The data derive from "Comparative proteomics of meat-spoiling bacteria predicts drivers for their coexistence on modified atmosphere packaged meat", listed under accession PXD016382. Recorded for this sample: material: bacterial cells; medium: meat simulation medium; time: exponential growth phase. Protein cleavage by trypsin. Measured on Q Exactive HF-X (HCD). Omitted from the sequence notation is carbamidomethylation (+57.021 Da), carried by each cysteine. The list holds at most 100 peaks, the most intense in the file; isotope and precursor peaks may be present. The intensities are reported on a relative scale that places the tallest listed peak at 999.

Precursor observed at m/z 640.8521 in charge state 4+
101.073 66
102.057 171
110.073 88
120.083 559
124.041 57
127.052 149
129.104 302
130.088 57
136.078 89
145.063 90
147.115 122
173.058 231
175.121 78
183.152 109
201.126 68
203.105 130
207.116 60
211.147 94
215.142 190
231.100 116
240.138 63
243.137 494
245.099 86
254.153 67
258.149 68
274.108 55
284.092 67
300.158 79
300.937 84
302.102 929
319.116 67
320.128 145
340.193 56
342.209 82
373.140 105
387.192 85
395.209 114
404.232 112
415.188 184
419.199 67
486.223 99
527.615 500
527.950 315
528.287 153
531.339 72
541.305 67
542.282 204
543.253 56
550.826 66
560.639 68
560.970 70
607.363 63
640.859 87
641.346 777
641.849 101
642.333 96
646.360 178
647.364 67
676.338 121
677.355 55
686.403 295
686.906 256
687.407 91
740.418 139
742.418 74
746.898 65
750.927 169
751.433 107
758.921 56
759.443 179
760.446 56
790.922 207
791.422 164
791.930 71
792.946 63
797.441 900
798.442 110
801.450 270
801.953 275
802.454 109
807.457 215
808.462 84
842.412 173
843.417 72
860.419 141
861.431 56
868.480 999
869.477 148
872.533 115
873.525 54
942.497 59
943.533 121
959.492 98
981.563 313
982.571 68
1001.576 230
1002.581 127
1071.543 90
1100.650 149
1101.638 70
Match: GDFVKEPSVTEGTLVELIDQQKK - near certain, 99%
Mods: none
Molecular formula: C113H186N28O39
Calculated monoisotopic mass: 2559.3432 Da
Backbone bonds with an ion: 16 of 22
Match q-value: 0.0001
From protein: Class I SAM-dependent rRNA methyltransferase (RAK27_01130, A0AAW9JY28)
Residues: 24-46
Taxon: Carnobacterium maltaromaticum
Identified fragments: 101.073 Q immonium, 102.057 E immonium, 120.083 F immonium, 129.104 y1-H2O+, 130.088 y1-NH3+, 145.063 a2+, 147.115 y1+, 173.058 b2+, 320.128 b3+, 342.209 LVE internal, 387.192 VTEG internal, 419.199 b4+, 531.339 y4+, 550.826 y9++, 607.363 y10++, 646.360 y5+, 647.364 y5+ isotope, 676.338 b6+, 686.403 y12++, 686.906 y12++ isotope, 687.407 y12++ 2nd isotope, 742.418 y6-NH3+, 750.927 y13++, 751.433 y13++ isotope, 759.443 y6+, 760.446 y6+ isotope, 792.946 y14-NH3++, 801.450 y14++, 801.953 y14++ isotope, 802.454 y14++ 2nd isotope, 842.412 b8-H2O+, 843.417 b8-H2O+ isotope, 860.419 b8+, 872.533 y7+, 959.492 b9+, 1001.576 y8+, 1002.581 y8+ isotope, 1100.650 y9+